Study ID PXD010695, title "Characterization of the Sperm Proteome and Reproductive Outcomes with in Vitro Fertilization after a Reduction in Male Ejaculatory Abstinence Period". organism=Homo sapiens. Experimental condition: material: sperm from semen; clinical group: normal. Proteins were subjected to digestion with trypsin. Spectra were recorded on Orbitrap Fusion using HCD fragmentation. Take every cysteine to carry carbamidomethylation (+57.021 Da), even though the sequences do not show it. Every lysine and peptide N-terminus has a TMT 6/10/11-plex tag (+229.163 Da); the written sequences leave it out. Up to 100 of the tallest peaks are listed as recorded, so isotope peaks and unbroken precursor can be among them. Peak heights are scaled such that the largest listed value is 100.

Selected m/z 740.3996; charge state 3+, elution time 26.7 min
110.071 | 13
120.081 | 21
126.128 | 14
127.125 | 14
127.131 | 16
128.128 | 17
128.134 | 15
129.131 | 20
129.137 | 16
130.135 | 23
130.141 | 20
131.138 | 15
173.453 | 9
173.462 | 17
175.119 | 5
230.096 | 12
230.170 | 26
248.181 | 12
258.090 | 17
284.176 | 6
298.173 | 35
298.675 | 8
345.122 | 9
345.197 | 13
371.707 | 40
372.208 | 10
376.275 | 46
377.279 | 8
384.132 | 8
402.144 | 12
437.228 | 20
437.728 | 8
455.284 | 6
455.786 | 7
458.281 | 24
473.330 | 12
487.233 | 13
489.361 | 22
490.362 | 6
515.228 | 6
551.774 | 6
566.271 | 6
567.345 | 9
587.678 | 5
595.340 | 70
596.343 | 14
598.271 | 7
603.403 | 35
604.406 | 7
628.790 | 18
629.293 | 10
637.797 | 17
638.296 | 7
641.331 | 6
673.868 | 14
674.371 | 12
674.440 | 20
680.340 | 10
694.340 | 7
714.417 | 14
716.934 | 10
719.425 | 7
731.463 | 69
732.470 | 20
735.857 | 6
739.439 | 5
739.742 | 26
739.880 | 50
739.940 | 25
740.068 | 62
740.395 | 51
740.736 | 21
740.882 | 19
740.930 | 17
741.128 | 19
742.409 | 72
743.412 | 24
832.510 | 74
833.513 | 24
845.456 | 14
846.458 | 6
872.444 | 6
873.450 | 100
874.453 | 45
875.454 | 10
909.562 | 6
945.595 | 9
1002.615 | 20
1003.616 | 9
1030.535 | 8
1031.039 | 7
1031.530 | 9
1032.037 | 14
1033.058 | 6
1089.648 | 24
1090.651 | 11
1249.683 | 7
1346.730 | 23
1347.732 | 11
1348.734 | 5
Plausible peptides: {"DIHFMPCSGLTGANIK": 0.50, "DIHFMPCSGLTGANLK": 0.50}
I/L variants: identical fragment masses.
Precursor neutral mass: 2218.177 Da
Peak labels, taking the likeliest candidate:
110.071	immonium H
120.081	immonium F
126.128	tag reporter
127.125	tag reporter
127.131	tag reporter
128.128	tag reporter
128.134	tag reporter
129.131	tag reporter
129.137	tag reporter
130.135	tag reporter
130.141	tag reporter
131.138	tag reporter
230.096	int PC-CO
230.170	whole tag
258.090	int PC
298.173	b(3)++
298.675	b(3)++ isotope
345.122	int PCS
345.197	b(1)
371.707	b(4)++
372.208	b(4)++ isotope
376.275	y(1)
377.279	y(1) isotope
402.144	int PCSG
437.228	b(5)++
437.728	b(5)++ isotope
458.281	b(2)
489.361	y(2)
490.362	y(2) isotope
515.228	int PCSGL
567.345	a(3)
595.340	b(3)
596.343	b(3) isotope
603.403	y(3)
604.406	y(3) isotope
628.790	b(9)-H2O++
629.293	b(9)-H2O++ isotope
637.797	b(9)++
638.296	b(9)++ isotope
673.868	y(11)++
674.371	y(11)++ isotope
674.440	y(4)
694.340	b(10)++
714.417	a(4)
731.463	y(5)
732.470	y(5) isotope
735.857	b(11)-H2O++
740.395	parent+++
740.736	parent+++ isotope
742.409	b(4)
743.412	b(4) isotope
832.510	y(6)
833.513	y(6) isotope
845.456	a(5)
846.458	a(5) isotope
872.444	y(14)-H2O++
873.450	b(5)
874.453	b(5) isotope
875.454	b(5) 2nd isotope
945.595	y(7)
1002.615	y(8)
1003.616	y(8) isotope
1089.648	y(9)
1090.651	y(9) isotope
1249.683	y(10)
1346.730	y(11)
1347.732	y(11) isotope
1348.734	y(11) 2nd isotope